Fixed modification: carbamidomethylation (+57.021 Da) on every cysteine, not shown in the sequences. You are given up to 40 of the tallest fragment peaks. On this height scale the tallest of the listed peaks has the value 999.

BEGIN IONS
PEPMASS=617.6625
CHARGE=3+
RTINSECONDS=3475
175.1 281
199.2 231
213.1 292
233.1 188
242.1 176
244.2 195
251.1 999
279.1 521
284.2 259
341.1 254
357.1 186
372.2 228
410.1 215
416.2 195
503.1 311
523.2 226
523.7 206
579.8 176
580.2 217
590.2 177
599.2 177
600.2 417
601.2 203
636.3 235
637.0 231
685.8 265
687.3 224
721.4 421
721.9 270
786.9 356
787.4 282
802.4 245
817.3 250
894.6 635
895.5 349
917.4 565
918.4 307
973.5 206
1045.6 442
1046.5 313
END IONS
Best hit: DYMAVLIKDDGTLQLR
Conf.: firm, 99%
Formula: C81H135N21O26S | Calculated monoisotopic mass: 1849.9608 Da | Error: +2.6 ppm | Source protein: Contactin-associated protein 1 (CNTNAP1, P78357) | Position in protein: 1106-1121 | Protein's organism: Homo sapiens | Precursor neutral mass: 1849.966 Da | Order not fixed by the main ion series: D1-Y2, G11-L13, Q14-L15
What each peak is:
m/z 175.1: y1
m/z 251.1: a2
m/z 279.1: b2
m/z 410.1: b3
m/z 416.2: y3
m/z 523.2: y9^2
m/z 579.8: y10^2 or y15^3
m/z 580.2: b5
m/z 636.3: y11^2
m/z 685.8: y12^2
m/z 687.3: y6
m/z 721.4: y13^2
m/z 786.9: y14^2
m/z 802.4: y7
m/z 917.4: y8
m/z 918.4: y8 M+1
m/z 1045.6: y9
m/z 1046.5: y9 M+1

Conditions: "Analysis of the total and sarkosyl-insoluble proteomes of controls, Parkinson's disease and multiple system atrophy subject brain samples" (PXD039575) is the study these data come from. Origin (species): Homo sapiens. Experimental condition: material: post-mortem brain tissue. Digestion protease: trypsin. The measurements used Orbitrap Fusion Lumos as the mass spectrometer and HCD for fragmentation. Low-resolution MS/MS; allow 0.5 m/z on fragment masses.